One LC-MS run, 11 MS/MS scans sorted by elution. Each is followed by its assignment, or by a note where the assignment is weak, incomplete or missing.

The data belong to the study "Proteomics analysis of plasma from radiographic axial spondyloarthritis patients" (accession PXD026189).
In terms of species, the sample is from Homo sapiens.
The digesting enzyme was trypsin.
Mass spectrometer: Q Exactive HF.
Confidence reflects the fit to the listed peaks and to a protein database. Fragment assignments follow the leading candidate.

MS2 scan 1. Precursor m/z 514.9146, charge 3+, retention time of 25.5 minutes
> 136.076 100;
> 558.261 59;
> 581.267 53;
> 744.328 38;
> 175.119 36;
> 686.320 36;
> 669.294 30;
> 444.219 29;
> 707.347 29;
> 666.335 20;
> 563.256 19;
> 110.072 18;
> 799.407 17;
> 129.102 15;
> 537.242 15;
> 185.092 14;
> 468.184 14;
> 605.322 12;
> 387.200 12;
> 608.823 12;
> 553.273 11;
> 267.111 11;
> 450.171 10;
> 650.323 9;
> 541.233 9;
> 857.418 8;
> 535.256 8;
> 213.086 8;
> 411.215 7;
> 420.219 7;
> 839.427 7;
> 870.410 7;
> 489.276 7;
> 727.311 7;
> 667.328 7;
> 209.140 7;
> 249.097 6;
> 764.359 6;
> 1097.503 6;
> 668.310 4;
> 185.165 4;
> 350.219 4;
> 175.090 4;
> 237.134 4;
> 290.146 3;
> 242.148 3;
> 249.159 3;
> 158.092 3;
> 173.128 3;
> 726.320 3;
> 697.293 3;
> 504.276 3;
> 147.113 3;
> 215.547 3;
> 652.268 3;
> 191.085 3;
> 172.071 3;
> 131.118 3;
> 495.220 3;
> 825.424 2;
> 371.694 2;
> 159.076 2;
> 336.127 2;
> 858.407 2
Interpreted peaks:
175.119	y1 +R
290.146	y2 +D
387.200	y3 +P
444.219	y4 +G
558.261	y5 +N
686.320	y6 +Q
799.407	y7 +L
707.347	y12 2+
267.111	b2 +EH
468.184	b4 +SN
581.267	b5 +I
744.328	b6 +Y
857.418	b7 +L
158.092	y1-NH3
541.233	y5-NH3
668.310	y6-H2O
669.294	y6-NH3
249.097	b2-H2O
336.127	b3-H2O
450.171	b4-H2O
563.256	b5-H2O
726.320	b6-H2O
727.311	b6-NH3
553.273	a5
172.071	internal-NG
185.092	internal-PD-CO
213.086	internal-PD
242.148	internal-LQ
110.072	imm(H)
136.076	imm(Y)
Ranking:
1) EHSNIYLQNGPDR (99%)
Modified residues: none | Calculated monoisotopic mass: 1541.7223 Da | Precursor error: -0.2 ppm | Residues the ladder does not order: S3-N4

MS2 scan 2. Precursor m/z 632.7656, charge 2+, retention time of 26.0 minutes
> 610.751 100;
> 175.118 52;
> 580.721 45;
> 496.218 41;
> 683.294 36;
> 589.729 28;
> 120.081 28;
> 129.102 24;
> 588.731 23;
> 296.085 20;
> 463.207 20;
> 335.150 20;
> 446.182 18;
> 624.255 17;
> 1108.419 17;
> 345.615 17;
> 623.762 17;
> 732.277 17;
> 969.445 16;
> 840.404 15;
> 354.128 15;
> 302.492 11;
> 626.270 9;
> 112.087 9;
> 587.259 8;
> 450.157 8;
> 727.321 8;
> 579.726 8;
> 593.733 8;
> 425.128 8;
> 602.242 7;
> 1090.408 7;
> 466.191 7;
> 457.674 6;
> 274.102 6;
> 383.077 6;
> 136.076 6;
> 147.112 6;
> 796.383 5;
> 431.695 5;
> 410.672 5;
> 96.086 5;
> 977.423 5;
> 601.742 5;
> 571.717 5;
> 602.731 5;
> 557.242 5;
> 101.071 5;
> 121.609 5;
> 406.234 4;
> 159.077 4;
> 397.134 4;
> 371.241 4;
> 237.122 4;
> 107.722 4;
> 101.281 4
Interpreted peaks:
175.118	y1 +R
335.150	y2 +C[+57.0215]
463.207	y3 +Q
626.270	y4 +Y
727.321	y5 +T
840.404	y6 +I
969.445	y7 +E
159.077	b2 +TG
296.085	b3 +D[+21.9819]
425.128	b4 +E
1090.408	b9
446.182	y3-NH3
397.134	a4
623.762	prec-H2O 2+
624.255	prec-NH3 2+
101.071	imm(Q)
112.087	imm(R-NH3)
136.076	imm(Y)
Ranking:
1) TGDEITYQC[+57.0215]R with a sodium ion in place of a proton (+21.982 Da); the site is not settled (90%)

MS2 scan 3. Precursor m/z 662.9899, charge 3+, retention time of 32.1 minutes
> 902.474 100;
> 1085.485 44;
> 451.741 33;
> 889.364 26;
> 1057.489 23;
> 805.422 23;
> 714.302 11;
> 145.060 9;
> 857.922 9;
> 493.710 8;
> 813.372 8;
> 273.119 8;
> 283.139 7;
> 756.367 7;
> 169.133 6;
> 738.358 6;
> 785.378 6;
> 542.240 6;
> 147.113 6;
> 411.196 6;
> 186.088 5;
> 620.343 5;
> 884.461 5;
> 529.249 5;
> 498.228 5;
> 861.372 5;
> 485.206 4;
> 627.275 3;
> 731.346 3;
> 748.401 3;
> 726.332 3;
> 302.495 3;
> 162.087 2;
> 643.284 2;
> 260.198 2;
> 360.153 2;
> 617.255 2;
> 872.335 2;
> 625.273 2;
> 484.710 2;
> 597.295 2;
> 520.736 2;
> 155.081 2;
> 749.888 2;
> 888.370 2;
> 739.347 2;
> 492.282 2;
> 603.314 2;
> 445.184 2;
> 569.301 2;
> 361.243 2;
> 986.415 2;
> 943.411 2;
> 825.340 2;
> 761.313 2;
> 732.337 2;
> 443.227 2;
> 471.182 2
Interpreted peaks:
147.113	y1 +K
260.198	y2 +L
361.243	y3 +T
492.282	y4 +M
620.343	y5 +Q
748.401	y6 +Q
805.422	y7 +G
902.474	y8 +P
451.741	y8 2+
749.888	y13 2+
857.922	y15 2+ +SE
145.060	b2 +SG
273.119	b3 +Q
360.153	b4 +S
889.364	b8
445.184	b8 2+
986.415	b9 +P
493.710	b9 2+
1085.485	b10 +V
603.314	y5-NH3
884.461	y8-H2O
443.227	y8-NH3 2+
471.182	b5-H2O
872.335	b8-NH3
484.710	b9-H2O 2+
861.372	a8
1057.489	a10
155.081	internal-PG
186.088	internal-GQ
283.139	internal-PGQ
411.196	internal-PGQQ
498.228	internal-DRQ[+0.9840]P
542.240	internal-PGQQM
643.284	internal-PGQQMT
Ranking:
1) SGQSEDRQ[+0.9840]PVPGQQMTLK (90%)
Modified residues: deamidation on Q8 | Calculated monoisotopic mass: 1985.9477 Da | Precursor error: +0.1 ppm | Residues the ladder does not order: S1-G2, D6-Q8

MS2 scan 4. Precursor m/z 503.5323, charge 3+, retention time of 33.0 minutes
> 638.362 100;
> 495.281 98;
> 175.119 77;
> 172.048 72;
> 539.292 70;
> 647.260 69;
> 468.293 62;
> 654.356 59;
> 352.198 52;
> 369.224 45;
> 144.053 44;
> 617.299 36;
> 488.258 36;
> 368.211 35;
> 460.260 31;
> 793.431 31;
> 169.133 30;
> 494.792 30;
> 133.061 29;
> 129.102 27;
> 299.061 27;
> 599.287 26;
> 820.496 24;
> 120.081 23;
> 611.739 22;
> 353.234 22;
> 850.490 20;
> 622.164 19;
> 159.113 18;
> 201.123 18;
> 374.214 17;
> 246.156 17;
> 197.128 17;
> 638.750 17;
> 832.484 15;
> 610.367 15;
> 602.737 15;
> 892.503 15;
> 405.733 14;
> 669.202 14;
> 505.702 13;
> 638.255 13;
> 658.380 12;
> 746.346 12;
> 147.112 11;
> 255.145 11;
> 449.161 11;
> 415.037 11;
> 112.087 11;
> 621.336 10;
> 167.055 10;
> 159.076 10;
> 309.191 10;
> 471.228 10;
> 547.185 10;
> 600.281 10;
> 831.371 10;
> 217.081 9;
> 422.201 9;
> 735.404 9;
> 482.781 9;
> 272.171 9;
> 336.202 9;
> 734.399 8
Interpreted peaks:
175.119	y1 +R
246.156	y2 +A
374.214	y3 +Q
488.258	y4 +N
617.299	y5 +E
746.346	y6 +E
422.201	y7 2+ +P
217.081	b2 +TD
471.228	y4-NH3
599.287	y5-H2O
112.087	imm(R-NH3)
Ranking:
1) TDAPDLPEENQAR and an iron(III) ion in place of three protons (+52.911 Da), position not fixed by the fragments (90%)

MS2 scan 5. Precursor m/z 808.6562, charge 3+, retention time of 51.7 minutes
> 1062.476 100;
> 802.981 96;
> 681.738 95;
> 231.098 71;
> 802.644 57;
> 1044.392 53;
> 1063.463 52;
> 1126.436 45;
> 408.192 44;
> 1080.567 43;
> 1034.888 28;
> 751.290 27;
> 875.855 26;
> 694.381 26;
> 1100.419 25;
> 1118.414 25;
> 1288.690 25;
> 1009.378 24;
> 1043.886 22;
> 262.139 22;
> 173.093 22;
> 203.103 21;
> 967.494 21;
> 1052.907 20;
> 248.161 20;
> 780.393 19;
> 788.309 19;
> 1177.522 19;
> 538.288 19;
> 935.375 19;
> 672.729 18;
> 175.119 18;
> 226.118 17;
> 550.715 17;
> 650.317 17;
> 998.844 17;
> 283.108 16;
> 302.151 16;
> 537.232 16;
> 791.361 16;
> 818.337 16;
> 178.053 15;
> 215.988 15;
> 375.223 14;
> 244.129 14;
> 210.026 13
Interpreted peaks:
248.161	y2 +TK
408.192	y3 +C[+57.0215]
537.232	y4 +E
650.317	y5 +I
1062.476	y9
818.337	y14 2+
875.855	y15 2+ +D
1052.907	y18 2+ +GC[+57.0215]H
1126.436	y19 2+ +F
751.290	y19 3+
173.093	b2 +AT
1009.378	b9
681.738	b12 2+ +SLD[+37.9559]
1043.886	y18-H2O 2+
1044.392	y18-NH3 2+
302.151	b3-H2O
672.729	b12-H2O 2+
935.375	b17-H2O 2+
802.644	prec-H2O 3+
802.981	prec-NH3 3+
Ranking:
1) ATFGC[+57.0215]HDGYSLDGPEEIEC[+57.0215]TK, carrying a potassium ion in place of a proton (+37.956 Da) at an undetermined site (90%)

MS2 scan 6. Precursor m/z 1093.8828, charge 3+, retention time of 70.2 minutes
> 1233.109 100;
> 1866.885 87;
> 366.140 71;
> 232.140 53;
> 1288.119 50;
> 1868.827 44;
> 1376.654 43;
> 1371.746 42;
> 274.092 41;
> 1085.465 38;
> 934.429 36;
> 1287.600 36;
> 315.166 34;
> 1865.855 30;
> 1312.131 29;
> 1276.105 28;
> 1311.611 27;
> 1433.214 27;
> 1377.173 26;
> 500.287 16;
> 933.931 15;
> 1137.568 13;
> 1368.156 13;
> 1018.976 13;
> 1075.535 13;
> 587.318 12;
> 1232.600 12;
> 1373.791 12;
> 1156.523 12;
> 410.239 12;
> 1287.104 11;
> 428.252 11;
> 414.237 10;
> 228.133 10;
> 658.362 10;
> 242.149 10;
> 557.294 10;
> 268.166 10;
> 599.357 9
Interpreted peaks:
232.140	y2 +GR
1085.465	y9
1866.885	y16
933.931	y16 2+
1018.976	y18 2+ +AV
1075.535	y19 2+ +L
1233.109	y22 2+ +PAF
1312.131	y24 2+ +AS
1376.654	y25 2+ +E
1433.214	y26 2+ +L
414.237	b4
1368.156	y25-NH3 2+
268.166	b3-H2O
228.133	internal-VQ
242.149	internal-QL
315.166	internal-SVQ
428.252	internal-SVQL
500.287	internal-PAFLA
599.357	internal-PAFLAV
934.429	y16 2+ iso1
Ranking:
1) VSVQLEASPAFLAVPVEKEQAPHC[+57.0215]IC[+57.0215]AN[+0.9840]GR as its M+1 isotope (90%)
Modified residues: carbamidomethylation on C24, carbamidomethylation on C26 and deamidation on N28 | Calculated monoisotopic mass: 3277.6224 Da | Residues the ladder does not order: V1-Q4, A7-S8, P9-F11, A13-V14, P15-A21, P22-N28, G29-R30

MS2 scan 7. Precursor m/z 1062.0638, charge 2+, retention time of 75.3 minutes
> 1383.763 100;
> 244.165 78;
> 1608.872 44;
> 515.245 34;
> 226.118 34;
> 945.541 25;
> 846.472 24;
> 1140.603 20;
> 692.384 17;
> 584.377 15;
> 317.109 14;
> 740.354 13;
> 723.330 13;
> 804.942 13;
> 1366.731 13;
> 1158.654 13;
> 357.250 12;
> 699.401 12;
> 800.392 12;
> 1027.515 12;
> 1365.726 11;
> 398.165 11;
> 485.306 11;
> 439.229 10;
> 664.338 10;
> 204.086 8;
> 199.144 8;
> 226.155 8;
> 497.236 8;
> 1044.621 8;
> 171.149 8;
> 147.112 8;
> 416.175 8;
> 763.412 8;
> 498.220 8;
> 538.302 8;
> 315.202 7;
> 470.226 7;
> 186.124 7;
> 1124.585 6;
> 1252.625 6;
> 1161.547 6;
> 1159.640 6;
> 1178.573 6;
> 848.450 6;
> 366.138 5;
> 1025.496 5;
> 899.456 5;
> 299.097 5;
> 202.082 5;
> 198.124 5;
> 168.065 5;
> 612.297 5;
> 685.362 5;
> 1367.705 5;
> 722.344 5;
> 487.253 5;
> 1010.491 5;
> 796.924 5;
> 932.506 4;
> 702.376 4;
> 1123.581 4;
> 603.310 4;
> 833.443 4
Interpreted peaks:
147.112	y1 +K
244.165	y2 +P
357.250	y3 +I
485.306	y4 +Q
584.377	y5 +V
699.401	y6 +D
846.472	y7 +F
945.541	y8 +V
1158.654	y10 +NV
1383.763	y12 +PQ
692.384	y12 2+
1608.872	y14 +PQ
804.942	y14 2+
848.450	y15 2+ +S
199.144	b2 +VV
515.245	b5 +N[+0.9840]NS
612.297	b6 +P
740.354	b7 +Q
1178.573	b11
226.155	y2-H2O
1366.731	y12-NH3
497.236	b5-H2O
498.220	b5-NH3
722.344	b7-H2O
723.330	b7-NH3
1161.547	b11-NH3
171.149	a2
487.253	a5
198.124	internal-PQ-CO
202.082	internal-NS
226.118	internal-PQ
299.097	internal-N[+0.9840]NS-H2O
317.109	internal-N[+0.9840]NS
416.175	internal-VN[+0.9840]NS
439.229	internal-PQNV
664.338	internal-PQPQNV
685.362	internal-PQNVVF
Ranking:
1) VVN[+0.9840]NSPQPQNVVFDVQIPK (85%)
2) VVNN[+0.9840]SPQPQNVVFDVQIPK (10%)
These differ only in where the modification sits.
Modified residues: deamidation on N3 | Calculated monoisotopic mass: 2122.1059 Da | Precursor error: +3.4 ppm | Residues the ladder does not order: N3-N4, P8-Q9, N10-V11

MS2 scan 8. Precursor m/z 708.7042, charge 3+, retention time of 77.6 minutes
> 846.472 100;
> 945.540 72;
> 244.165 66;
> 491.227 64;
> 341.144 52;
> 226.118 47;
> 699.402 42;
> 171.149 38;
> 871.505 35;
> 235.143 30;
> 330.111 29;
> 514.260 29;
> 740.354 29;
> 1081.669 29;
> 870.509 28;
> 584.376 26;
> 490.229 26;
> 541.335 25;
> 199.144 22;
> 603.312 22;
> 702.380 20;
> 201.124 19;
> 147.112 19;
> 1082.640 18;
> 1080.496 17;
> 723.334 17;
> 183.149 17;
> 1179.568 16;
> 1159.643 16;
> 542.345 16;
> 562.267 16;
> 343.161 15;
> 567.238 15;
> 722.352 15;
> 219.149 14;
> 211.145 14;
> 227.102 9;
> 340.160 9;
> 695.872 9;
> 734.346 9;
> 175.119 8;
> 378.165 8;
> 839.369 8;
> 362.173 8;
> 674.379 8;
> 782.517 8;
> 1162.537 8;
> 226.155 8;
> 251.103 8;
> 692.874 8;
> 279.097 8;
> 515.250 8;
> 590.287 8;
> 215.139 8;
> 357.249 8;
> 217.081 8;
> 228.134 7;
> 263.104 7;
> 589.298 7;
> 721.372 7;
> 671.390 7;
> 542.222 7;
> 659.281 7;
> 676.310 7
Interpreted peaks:
147.112	y1 +K
244.165	y2 +P
357.249	y3 +I
584.376	y5 +VQ
699.402	y6 +D
846.472	y7 +F
945.540	y8 +V
1159.643	y10 +N[+0.9840]V
692.874	y12 2+ +PQ
199.144	b2 +VV
514.260	b5 +NNS
740.354	b7 +PQ[+0.9840]
1080.496	b10 +PQN[+0.9840]
1179.568	b11 +V
226.155	y2-H2O
722.352	b7-H2O
723.334	b7-NH3
1162.537	b11-NH3
171.149	a2
183.149	internal-IP-CO
211.145	internal-IP
226.118	internal-PQ
227.102	internal-PQ[+0.9840]
228.134	internal-VQ
263.104	internal-FD
341.144	internal-PQN[+0.9840]
343.161	internal-QN[+0.9840]V
362.173	internal-VFD
490.229	internal-FDVQ
567.238	internal-PQ[+0.9840]PQN[+0.9840]
Ranking:
1) VVNNSPQ[+0.9840]PQN[+0.9840]VVFDVQIPK (40%)
2) VVNN[+0.9840]SPQPQN[+0.9840]VVFDVQIPK (20%)
3) VVN[+0.9840]NSPQPQN[+0.9840]VVFDVQIPK (15%)
4) VVNNSPQ[+0.9840]PQ[+0.9840]NVVFDVQIPK (10%)
5) another sequence or form (15%)
These differ only in where the modification sits.

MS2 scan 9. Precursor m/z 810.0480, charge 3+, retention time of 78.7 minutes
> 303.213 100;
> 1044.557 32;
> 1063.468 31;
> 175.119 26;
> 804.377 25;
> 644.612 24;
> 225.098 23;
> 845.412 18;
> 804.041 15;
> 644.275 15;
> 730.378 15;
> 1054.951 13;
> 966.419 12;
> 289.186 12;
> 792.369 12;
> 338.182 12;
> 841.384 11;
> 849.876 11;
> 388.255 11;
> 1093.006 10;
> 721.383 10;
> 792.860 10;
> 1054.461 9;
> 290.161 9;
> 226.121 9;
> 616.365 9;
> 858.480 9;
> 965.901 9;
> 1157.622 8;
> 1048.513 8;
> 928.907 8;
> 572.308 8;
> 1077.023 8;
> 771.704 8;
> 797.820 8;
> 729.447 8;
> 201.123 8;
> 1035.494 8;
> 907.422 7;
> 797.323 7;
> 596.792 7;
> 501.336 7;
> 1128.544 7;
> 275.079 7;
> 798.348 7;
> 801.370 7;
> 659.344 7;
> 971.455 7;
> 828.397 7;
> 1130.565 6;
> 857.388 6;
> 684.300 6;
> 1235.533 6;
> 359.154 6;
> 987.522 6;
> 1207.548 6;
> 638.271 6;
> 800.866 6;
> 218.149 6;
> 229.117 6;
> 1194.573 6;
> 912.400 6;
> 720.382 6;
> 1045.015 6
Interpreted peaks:
175.119	y1 +R
303.213	y2 +K
572.308	y5 +PGD
659.344	y6 +S
730.378	y7 +A
845.412	y8 +D
800.866	y14 2+
971.455	y17 2+ +EVL
1035.494	y18 2+ +Q
1093.006	y19 2+ +D
771.704	y20 3+ +K
359.154	b3 +DKD
828.397	b7
792.369	b13 2+
849.876	b14 2+ +D
928.907	b16 2+ +AS
1063.468	b19 2+ +PGD
226.121	b2-H2O
1054.461	b19-H2O 2+
1054.951	b19-NH3 2+
804.041	prec-H2O 3+
804.377	prec-NH3 3+
201.123	internal-EV-CO
229.117	internal-EV
801.370	y14 2+ iso1
Ranking:
1) DKDQEVLLQTFLDDASPGDKR with a calcium ion in place of two protons (+37.947 Da) (unlocalised) (90%)

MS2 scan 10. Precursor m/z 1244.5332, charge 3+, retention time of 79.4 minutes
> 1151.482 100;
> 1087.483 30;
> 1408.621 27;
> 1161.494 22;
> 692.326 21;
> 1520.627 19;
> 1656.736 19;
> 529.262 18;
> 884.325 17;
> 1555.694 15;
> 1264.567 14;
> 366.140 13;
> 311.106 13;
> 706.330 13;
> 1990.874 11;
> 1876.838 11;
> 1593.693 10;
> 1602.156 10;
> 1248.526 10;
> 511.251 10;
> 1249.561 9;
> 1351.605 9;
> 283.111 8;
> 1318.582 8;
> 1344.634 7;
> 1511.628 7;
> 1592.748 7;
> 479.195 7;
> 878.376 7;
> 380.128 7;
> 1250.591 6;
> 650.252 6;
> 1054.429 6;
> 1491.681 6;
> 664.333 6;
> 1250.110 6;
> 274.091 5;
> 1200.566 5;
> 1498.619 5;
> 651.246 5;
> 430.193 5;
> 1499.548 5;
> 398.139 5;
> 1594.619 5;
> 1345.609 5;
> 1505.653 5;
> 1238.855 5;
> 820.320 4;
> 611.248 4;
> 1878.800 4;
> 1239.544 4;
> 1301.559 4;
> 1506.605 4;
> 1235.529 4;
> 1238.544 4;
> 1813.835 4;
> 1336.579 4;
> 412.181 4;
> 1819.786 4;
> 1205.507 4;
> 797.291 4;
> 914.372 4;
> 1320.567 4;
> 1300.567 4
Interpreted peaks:
706.330	y6
878.376	y8 +GD
1161.494	y11 +PGE
1248.526	y12 +S
1520.627	y27 2+
1602.156	y28 2+ +Y
430.193	b4
529.262	b5 +V
692.326	b6 +Y
1351.605	y24-NH3 2+
1511.628	y27-H2O 2+
412.181	b4-H2O
511.251	b5-H2O
664.333	a6
1238.544	prec-H2O 3+
1238.855	prec-NH3 3+
Ranking:
1) ADDKVYPGEQYTYMLLATEEQSPGEGDGNC[+57.0215]VTR with a potassium ion in place of a proton (+37.956 Da) (unlocalised) (40%)
2) another sequence or form (60%)

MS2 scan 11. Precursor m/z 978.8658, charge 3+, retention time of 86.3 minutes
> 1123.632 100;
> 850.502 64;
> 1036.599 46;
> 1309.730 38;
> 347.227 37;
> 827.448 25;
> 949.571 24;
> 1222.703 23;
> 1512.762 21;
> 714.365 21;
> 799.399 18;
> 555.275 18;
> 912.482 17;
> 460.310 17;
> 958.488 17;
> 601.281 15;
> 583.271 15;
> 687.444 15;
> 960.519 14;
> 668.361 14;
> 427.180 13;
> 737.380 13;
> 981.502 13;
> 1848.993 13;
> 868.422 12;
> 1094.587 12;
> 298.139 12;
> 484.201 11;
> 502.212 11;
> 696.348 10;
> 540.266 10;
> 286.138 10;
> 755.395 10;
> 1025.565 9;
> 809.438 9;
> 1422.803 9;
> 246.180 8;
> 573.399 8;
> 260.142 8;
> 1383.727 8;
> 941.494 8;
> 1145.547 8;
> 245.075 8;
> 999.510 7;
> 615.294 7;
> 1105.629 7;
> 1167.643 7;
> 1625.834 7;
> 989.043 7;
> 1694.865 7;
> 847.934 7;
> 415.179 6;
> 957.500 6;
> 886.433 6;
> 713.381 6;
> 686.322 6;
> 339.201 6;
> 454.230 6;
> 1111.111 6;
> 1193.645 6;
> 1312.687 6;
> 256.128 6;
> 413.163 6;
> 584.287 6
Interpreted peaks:
246.180	y2 +VK
347.227	y3 +T
460.310	y4 +L
573.399	y5 +L
687.444	y6 +N
850.502	y7 +Y
949.571	y8 +V
1036.599	y9 +S
1123.632	y10 +S
1222.703	y11 +V
1309.730	y12 +S
1422.803	y13 +L
1848.993	y17
989.043	y18 2+ +K
1111.111	y20 2+ +LM
1167.643	y21 2+ +L
286.138	b3 +AVD
415.179	b4 +Q[+0.9840]
502.212	b5 +S
601.281	b6 +V
714.365	b7 +L
827.448	b8 +L
958.488	b9 +M
1312.687	b12 +KPE
1383.727	b13 +A
1512.762	b14 +E
1625.834	b15 +L
1105.629	y10-H2O
484.201	b5-H2O
583.271	b6-H2O
696.348	b7-H2O
809.438	b8-H2O
1694.865	b16-H2O
847.934	b16-H2O 2+
245.075	internal-DQ[+0.9840]
260.142	internal-MK
298.139	internal-PEA
427.180	internal-PEAE
540.266	internal-PEAEL
Ranking:
1) AVDQ[+0.9840]SVLLMKPEAELSVSSVYNLLTVK (98%)
Modified residues: deamidation on Q4 | Calculated monoisotopic mass: 2933.5671 Da | Precursor error: +2.9 ppm | Residues the ladder does not order: A1-D3, P11-E12, V26-K27